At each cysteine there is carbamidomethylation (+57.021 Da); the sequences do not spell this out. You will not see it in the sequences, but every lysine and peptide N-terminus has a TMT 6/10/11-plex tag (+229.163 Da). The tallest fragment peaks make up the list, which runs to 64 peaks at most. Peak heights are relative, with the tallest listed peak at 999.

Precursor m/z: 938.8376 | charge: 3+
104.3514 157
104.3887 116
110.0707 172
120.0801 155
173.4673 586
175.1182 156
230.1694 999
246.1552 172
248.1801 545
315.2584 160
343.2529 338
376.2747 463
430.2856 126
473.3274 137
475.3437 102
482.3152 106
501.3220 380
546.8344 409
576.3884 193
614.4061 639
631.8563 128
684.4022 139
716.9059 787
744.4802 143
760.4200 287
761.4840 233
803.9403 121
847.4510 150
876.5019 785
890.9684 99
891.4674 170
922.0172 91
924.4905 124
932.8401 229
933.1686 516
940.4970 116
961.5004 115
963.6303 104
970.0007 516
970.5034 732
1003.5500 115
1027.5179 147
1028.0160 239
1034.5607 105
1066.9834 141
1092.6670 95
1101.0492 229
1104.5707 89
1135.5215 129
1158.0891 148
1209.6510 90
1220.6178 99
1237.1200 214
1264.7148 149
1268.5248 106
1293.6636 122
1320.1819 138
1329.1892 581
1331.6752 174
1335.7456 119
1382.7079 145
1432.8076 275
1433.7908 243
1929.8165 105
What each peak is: y1 +K = 376.2747, y4 +ETK = 963.6303, y4(2+) = 482.3152, y5 +E = 1092.6670, y5(2+) = 546.8344, y7 +GD = 1264.7148, y8 +A = 1335.7456, y9 +P = 1432.8076, y9(2+) = 716.9059, y10(2+) +S = 760.4200, y11(2+) +S = 803.9403, y12(2+) +S = 847.4510, y13(2+) +S = 890.9684, y15(2+) +GT = 970.0007, y16(2+) +N[Deamidated] = 1027.5179, y17(2+) +F = 1101.0492, b1 +L = 343.2529, b2 +S = 430.2856, b3 +A = 501.3220, b4 +I = 614.4061, b5 +F = 761.4840, b6 +N[Deamidated] = 876.5019, b8 +GT = 1034.5607, b12 = 1382.7079, y15-NH3(2+) = 961.5004, b9-NH3 = 1104.5707, a1 = 315.2584, a3 = 473.3274, precursor-H2O(3+) = 932.8401, precursor-NH3(3+) = 933.1686, immonium F = 120.0801, cleaved tag = 230.1694, y13(2+)+i = 891.4674, y15(2+)+i = 970.5034, y16(2+)+i = 1028.0160
Candidate sequences:
* LSAIFN[Deamidated]GTSSSSPAGDEETKK [99%]
Modified residues: deamidation on N6 | Elemental formula: C113[13C]12H203N26[15N]3O43 | Precursor mass error: +0.2 ppm | Protein match: O-methyltransferase C-terminal domain-containing protein (CTHT_0014040, G0S1L6) | Position in protein: 26-46 | Measured neutral mass: 2813.491 Da | Order taken from the database: G7-T8, G15-D16, E18-K20

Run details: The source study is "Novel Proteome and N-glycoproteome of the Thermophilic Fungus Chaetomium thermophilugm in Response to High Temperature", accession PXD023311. The sample derives from Thermochaetoides thermophila. Sample details: strain: CGMCC 3.17990; material: mycelium; medium: CCM medium; time: 3 days growth; temperature: 30, 50 and 55 °C mixed in one TMT set; fraction: 18. Digestion enzyme: trypsin. Mass spectrometer: Q Exactive Plus. Fragmentation method: HCD.